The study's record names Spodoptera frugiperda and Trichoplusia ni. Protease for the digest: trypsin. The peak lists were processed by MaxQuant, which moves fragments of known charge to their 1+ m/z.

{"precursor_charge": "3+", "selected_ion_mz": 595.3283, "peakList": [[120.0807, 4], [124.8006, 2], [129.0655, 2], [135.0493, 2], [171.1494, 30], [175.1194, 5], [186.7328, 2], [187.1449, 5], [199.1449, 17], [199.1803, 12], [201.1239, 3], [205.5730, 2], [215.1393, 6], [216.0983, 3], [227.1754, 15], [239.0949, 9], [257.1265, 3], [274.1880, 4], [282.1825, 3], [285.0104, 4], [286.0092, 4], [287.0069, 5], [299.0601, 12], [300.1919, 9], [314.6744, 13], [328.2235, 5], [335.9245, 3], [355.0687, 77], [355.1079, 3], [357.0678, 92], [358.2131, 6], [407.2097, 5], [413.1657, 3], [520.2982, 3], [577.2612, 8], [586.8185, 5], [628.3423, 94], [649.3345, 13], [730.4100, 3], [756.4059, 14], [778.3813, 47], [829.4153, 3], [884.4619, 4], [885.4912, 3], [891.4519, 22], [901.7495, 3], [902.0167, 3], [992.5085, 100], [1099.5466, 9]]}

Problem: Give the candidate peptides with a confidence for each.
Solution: LLTPFLSQQQPQEVR
Match confidence: confident, 99%
Other possibilities: -

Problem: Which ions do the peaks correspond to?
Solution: 120.0807 is imm F, 175.1194 is y1, 199.1803 is a2, 227.1754 is b2, 274.1880 is y2, 314.6744 is y5 2+, 328.2235 is b3, 358.2131 is internal-PFL, 628.3423 is y5, 756.4059 is y6, 884.4619 is y7, 1099.5466 is y9

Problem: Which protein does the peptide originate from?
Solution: Disco-interacting protein 2 isoform X6 (LOC113508610, A0A7E5X4W9, Trichoplusia ni), residues 44 to 58.

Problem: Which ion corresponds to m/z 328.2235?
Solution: Peak m/z 328.2235 -> b3: the first 3 residues (LLT), charge 1+.

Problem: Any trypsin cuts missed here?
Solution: There are none.